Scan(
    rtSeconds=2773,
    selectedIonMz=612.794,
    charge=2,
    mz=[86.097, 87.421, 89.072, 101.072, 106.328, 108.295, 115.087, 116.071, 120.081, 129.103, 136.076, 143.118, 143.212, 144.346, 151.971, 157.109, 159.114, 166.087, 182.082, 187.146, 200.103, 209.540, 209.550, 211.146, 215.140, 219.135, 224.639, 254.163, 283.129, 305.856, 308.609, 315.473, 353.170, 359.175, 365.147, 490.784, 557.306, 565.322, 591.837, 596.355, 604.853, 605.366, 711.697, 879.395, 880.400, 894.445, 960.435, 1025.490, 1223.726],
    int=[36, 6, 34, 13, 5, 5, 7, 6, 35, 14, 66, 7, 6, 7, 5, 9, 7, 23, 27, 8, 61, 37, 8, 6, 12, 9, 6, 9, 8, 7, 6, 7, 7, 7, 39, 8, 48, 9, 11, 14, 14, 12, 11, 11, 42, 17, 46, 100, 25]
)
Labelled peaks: {"101.072": "immonium Q", "120.081": "immonium F", "166.087": "y1", "200.103": "b2", "894.445": "y8", "960.435": "b9", "1025.490": "y9"}
Leading candidate: AQMNQRGSSVF
Conf.: fairly high, 90%
Alternative assignments: none
Molecular formula: C50H81N17O17S
Monoisotopic mass: 1223.5717 Da
Share of listed intensity explained: 32%
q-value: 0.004
Protein match: 5-aminolevulinate synthase, non-specific, mitochondrial (ALAS1, P13196)
Taxon: Homo sapiens
Residues the ladder does not order: A1-Q2, N4-S9

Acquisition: The material is from Homo sapiens. Sample details: material: ovarian tumor tissue; clinical group: high-grade serous ovarian carcinoma; extract: MHC class I immunoprecipitated peptides (W6/32). Which protease was used? None; the peptides were measured undigested. MS instrument: Q Exactive HF.